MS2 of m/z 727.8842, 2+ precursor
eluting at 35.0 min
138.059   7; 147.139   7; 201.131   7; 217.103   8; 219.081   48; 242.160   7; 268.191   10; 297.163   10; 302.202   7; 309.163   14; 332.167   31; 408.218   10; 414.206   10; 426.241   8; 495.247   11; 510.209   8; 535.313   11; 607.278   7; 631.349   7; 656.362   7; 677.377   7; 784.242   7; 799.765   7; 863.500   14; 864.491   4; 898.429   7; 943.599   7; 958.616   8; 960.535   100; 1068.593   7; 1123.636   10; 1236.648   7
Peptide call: AM[Oxidation]LYPGATVSSLTK
Conf.: 90%
Error: +3.6 ppm; Explained intensity: 58%; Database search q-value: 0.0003; Order taken from the database: A1-M2, G6-V9, S10-K14
Peak labels: 535.313 is y5, 863.500 is y9, 960.535 is y10, 1123.636 is y11, 1236.648 is y12, 219.081 is b2, 332.167 is b3, 495.247 is b4, 426.241 is int. PGATV, 864.491 is y9 M+1

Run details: Organisms in this study: Arabidopsis thaliana and Zea mays. The study compares the proteomes of ER and Golgi membranes isolated by flotation centrifugation from etiolated maize coleoptiles and young Arabidopsis leaves, focusing on cell wall synthesis enzymes. Maize Golgi membranes were further separated by free-flow electrophoresis into fractions to examine how the proteins are distributed across them. Digestion of the proteins employed trypsin. The mass spectrometer was TripleTOF 5600.